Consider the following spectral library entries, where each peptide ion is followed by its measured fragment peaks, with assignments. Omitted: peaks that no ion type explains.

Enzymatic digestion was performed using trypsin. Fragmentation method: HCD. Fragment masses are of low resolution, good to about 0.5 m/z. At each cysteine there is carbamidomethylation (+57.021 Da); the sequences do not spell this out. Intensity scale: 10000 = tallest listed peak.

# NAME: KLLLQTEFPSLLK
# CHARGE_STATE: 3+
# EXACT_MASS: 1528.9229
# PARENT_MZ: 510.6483
# Product m/z | I | Ion
129.04 | 4392 | y1-H2O
147.05 | 3232 | y1
178.16 | 2829 | b3++
260.15 | 2649 | y2
279.20 | 1823 | y5++
327.24 | 2587 | a3
460.30 | 2367 | y4
468.35 | 3818 | b4
557.35 | 10000 | y5
697.44 | 2780 | b6
704.37 | 3267 | y6
//
Reliability: secure

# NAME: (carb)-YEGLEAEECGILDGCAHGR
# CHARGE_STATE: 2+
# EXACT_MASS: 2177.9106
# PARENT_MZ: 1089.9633
# Product m/z | I | Ion
175.09 | 592 | y1
179.12 | 1494 | a1
207.05 | 1927 | b1
232.12 | 1705 | y2
336.08 | 2708 | b2
369.18 | 1768 | y3
376.06 | 843 | b3-NH3
393.11 | 8262 | b3
394.02 | 1125 | b3 isotope
440.20 | 1030 | y4
489.20 | 605 | b4-NH3
506.23 | 2050 | b4
600.28 | 586 | y5
635.26 | 837 | b5
640.26 | 607 | y6-NH3
657.24 | 10000 | y6
755.32 | 611 | y7-NH3
772.33 | 3813 | y7
772.83 | 528 | y14++
868.31 | 462 | y8-NH3
885.43 | 5679 | y8
886.38 | 1456 | y8 isotope
998.47 | 1030 | y9
999.57 | 496 | y9 isotope
1055.49 | 4565 | y10
1056.56 | 1976 | y10 isotope
1198.47 | 539 | y11-NH3
1215.53 | 4280 | y11
1216.60 | 1788 | y11 isotope
1326.55 | 734 | y12-H2O
1344.59 | 3938 | y12
1345.59 | 2286 | y12 isotope
1455.61 | 456 | y13-H2O
1456.65 | 496 | y13-NH3
1473.63 | 3201 | y13
1474.61 | 1838 | y13 isotope
1527.65 | 488 | y14-NH3
1544.65 | 3845 | y14
1545.69 | 1969 | y14 isotope
1655.65 | 601 | y15-H2O
1673.75 | 1694 | y15
1674.66 | 1069 | y15 isotope
//
Reliability: probable